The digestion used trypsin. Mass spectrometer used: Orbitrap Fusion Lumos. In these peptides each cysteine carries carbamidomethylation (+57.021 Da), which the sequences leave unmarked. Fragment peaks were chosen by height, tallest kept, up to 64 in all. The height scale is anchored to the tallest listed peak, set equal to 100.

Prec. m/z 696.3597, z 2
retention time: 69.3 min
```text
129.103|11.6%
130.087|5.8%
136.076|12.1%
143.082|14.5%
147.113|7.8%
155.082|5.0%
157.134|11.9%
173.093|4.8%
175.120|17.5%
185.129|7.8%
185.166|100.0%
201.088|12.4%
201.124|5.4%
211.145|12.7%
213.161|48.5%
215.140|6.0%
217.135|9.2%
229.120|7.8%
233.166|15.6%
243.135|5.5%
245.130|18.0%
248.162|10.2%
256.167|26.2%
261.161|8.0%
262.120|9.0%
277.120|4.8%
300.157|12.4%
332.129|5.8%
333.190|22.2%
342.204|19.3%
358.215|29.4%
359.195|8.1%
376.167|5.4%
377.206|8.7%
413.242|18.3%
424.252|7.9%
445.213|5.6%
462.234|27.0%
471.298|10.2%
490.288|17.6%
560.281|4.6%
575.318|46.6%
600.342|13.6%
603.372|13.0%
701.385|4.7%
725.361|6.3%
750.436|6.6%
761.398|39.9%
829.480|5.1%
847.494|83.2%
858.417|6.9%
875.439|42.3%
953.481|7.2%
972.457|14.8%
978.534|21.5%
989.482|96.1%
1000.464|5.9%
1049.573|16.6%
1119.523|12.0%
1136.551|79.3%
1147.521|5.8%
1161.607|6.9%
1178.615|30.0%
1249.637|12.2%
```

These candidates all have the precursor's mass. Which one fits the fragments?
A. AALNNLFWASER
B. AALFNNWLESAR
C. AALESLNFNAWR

Answer B: AALFNNWLESAR. Number of matched b and y ions: 6 for A, 11 for B and 5 for C.

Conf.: secure, 99%
Annotated peaks: 989.482: y8, 1136.551: y9, 575.318: y5, 875.439: y7, 761.398: y6, 462.234: y4, 256.167: b3, 333.190: y3, 175.120: y1, 972.457: y8-NH3, 143.082: b2, 1249.637: y10, 1119.523: y9-NH3, 858.417: y7-NH3, 376.167: int(FNN)